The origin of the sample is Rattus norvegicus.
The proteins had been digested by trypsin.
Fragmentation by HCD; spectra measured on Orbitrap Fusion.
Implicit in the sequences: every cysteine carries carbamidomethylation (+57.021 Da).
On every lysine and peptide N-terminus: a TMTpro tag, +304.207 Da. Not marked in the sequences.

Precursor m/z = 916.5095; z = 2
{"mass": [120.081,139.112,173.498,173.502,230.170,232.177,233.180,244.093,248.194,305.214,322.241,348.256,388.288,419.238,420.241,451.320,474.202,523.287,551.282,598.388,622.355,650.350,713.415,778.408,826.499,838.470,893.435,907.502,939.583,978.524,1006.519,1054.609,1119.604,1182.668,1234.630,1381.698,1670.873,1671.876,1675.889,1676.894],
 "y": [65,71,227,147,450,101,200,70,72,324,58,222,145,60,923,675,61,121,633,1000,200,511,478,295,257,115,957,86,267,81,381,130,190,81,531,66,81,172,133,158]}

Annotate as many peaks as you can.
m/z 451.320: y1+
m/z 598.388: y2+
m/z 713.415: y3+
m/z 826.499: y4+
m/z 939.583: y5+
m/z 1054.609: y6+
m/z 1182.668: y7+
m/z 420.241: b1+
m/z 551.282: b2+
m/z 650.350: b3+
m/z 778.408: b4+
m/z 893.435: b5+
m/z 1006.519: b6+
m/z 1119.604: b7+
m/z 1234.630: b8+
m/z 1381.698: b9+
m/z 523.287: a2+
m/z 622.355: a3+
m/z 978.524: a6+
m/z 907.502: precursor-H2O++
m/z 244.093: int QD
m/z 474.202: int MVQD
m/z 120.081: imm(F)
m/z 305.214: whole tag

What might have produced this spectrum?
DMVQDLLDFK
Posterior probability: 0.99
Other possibilities: none

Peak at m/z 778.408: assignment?
At m/z 778.408 the ion is b4+, which denotes the first 4 residues (DMVQ), charge 1+.

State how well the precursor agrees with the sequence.
Compared with the calculated m/z (916.5096), the error amounts to -0.1 ppm.

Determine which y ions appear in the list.
y1, y2, y3, y4, y5, y6 and y7.